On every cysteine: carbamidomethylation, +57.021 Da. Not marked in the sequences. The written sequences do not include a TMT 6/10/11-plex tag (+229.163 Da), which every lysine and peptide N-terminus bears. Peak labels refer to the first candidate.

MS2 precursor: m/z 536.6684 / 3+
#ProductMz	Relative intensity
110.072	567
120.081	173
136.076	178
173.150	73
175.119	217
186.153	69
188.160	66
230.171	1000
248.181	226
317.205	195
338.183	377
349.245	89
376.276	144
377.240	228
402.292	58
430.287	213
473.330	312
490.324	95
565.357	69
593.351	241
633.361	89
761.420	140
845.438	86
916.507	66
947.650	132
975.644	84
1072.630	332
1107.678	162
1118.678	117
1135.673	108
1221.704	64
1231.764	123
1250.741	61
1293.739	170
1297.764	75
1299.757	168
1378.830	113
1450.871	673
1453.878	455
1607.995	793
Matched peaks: 376.276 [y1+ +K], 473.330 [y2+ +P], 633.361 [y3+ +C], 761.420 [y5+ +GA], 1118.678 [y6+ +K], 1231.764 [y7+ +I], 377.240 [b1+ +F], 490.324 [b2+ +I], 975.644 [b5+ +KGA], 1135.673 [b6+ +C], 349.245 [a1+], 947.650 [a5+], 1107.678 [a6+], 1607.995 [p+], 120.081 [imm. F], 230.171 [whole tag]
Sequences that fit:
1. FIKGACPK [99%]
Modified residues: only the fixed ones
Molecular formula: C66[13C]12H129N14[15N]3O16S
Intensity explained: 44%
Backbone bonds with an ion: 6 of 7
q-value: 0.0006
Source protein: DNA mismatch repair protein Msh6 (MSH6, P52701)
Protein positions: 1289-1296
Neutral mass: 1606.983 Da
Order not fixed by the main ion series: G4-A5

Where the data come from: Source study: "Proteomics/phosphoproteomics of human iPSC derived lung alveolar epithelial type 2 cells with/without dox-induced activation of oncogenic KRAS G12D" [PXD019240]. Biological source: Homo sapiens. The sample: strain: iPSC line with NKX2-1 GFP and SFTPC tdTomato reporters; material: iPSC-derived alveolar epithelial type 2 cells; genotype: doxycycline-inducible KRAS G12D in AAVS1; extract: whole proteome; tmt mix: doxycycline vs vehicle. The protease here was trypsin. Spectrometer: Q Exactive HF-X. Note that fragments of known charge are reported as if singly charged.